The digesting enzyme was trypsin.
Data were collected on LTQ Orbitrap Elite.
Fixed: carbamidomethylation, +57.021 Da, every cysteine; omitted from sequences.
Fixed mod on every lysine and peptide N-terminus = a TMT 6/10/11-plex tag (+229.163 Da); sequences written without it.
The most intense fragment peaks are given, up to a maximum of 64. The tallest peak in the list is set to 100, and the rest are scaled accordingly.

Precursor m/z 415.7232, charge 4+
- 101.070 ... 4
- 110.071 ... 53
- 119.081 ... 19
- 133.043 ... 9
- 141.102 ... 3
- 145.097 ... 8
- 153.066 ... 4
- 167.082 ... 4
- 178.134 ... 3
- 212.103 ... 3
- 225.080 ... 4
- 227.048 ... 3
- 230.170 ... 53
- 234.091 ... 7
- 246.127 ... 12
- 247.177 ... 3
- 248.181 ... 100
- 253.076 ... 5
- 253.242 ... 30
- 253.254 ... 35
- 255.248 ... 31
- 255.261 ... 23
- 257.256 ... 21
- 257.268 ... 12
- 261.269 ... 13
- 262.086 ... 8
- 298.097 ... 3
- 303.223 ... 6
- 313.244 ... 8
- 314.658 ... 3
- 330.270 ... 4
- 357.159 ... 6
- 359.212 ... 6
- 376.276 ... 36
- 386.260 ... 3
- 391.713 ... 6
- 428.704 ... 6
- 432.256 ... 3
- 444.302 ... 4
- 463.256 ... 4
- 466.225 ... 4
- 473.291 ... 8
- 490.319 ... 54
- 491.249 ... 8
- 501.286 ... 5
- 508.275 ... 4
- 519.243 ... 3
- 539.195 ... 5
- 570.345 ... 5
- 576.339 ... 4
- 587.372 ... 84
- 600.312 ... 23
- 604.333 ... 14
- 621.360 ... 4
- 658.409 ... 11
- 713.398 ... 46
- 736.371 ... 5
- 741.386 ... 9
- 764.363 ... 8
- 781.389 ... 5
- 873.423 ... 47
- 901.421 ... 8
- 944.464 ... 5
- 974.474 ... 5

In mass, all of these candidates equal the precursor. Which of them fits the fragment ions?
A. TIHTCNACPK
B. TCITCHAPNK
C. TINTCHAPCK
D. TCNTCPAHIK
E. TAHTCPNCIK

B, TCITCHAPNK.

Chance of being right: 0.99
Ion assignments:
- H immonium, 110.07
- C(cam) immonium, 133.04
- intact tag, 230.17
- a1, 303.22
- y1, 376.28
- a2, 463.26
- y2-NH3, 473.29
- y2, 490.32
- b2, 491.25
- y3-NH3, 570.35
- a3, 576.34
- y3, 587.37
- b3, 604.33
- y4, 658.41